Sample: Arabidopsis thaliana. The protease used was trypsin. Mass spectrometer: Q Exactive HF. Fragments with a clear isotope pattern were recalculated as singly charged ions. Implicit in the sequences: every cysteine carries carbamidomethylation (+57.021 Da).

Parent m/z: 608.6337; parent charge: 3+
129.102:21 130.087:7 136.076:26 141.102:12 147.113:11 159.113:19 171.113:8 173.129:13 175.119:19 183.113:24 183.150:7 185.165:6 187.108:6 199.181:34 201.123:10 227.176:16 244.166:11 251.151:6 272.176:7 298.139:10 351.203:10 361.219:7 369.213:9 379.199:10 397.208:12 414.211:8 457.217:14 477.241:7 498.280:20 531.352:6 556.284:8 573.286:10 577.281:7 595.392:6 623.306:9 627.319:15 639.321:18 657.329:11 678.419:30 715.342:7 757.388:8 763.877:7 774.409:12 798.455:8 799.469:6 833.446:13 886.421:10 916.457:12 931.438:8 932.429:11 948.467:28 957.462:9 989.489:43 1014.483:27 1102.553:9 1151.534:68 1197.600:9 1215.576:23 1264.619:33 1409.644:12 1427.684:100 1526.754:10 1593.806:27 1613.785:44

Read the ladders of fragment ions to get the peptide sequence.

The precursor at m/z 608.6337, charge 3+, has a neutral mass of 1822.879 Da.

With water plus a proton (19.018) as the starting point, the y ladder from the C-terminus reads:
y1 175.119: +156.101 = R
y3 361.219: +186.100 = a mass that would fit S + V
y4 498.280: +137.061 = H
y5 627.319: +129.039 = E
y7 886.421: +259.102 = a mass that would fit C(+57.02) + V, or M + Q
y8 1014.483: +128.062 = Q
y9 1151.534: +137.051 = H
y10 1264.619: +113.085 = L/I
y11 1427.684: +163.065 = Y
y12 1526.754: +99.070 = V
y13 1613.785: +87.031 = S
Last y ion to whole peptide (MH+): 210.10 = residues not identified by this step

We read the b series from the N-terminus, starting from a proton (1.007):
b? 298.139: +297.132 = residues not identified by this step
b? 397.208: +99.069 = V

That gives [210.10 Da]SVYLHQ[259.102 Da]EH[186.100 Da]R; these steps do not settle the rest. Read L as L or I.

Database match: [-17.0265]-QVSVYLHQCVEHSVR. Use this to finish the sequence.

210.10: [-17.0265]-QV, 210.100 by calculation
259.102: C[+57.0215]V, 259.099 by calculation
186.100: SV, 186.100 by calculation
Calculated mass 1822.878 Da; observed 1822.879 Da.

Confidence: 99%
Peak annotations:
mz,ion
1427.68,y11
1151.53,y9
1613.79,y13
1264.62,y10
1014.48,y8
136.08,immonium Y
183.11,a2
498.28,y4
175.12,y1
159.11,internal-VS-CO
627.32,y5
397.21,b4
886.42,y7
379.20,b4-H2O
298.14,b3
1526.75,y12
369.21,a4
414.21,internal-YLH
361.22,y3
763.88,y12++
251.15,internal-LH
187.11,internal-VS